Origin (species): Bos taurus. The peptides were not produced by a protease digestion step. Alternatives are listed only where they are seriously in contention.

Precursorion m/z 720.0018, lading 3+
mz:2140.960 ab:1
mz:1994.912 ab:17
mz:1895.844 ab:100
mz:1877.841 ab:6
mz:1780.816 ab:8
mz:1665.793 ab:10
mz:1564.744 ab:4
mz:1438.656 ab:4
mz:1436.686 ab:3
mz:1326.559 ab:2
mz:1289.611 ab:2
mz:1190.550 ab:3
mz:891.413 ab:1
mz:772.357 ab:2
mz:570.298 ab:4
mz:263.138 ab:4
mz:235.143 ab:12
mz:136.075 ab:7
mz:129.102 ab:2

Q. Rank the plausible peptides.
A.
  YVDDTQFVRFDSDSPNPR 99%

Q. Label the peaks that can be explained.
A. 136.075 = Imm-Y; 235.143 = a2; 263.138 = b2; 570.298 = y5; 772.357 = y7; 1190.550 = y10; 1289.611 = y11; 1436.686 = y12; 1564.744 = y13; 1665.793 = y14; 1780.816 = y15; 1877.841 = y16-H2O; 1895.844 = y16; 1994.912 = y17

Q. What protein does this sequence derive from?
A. MHC class I antigen 4*02401 (D18.1, Q95393), residues 48 to 65; it is shared, with other genes numbering 7.

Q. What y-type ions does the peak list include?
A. y5, y7, y10, y11, y12, y13, y14, y15, y16 and y17.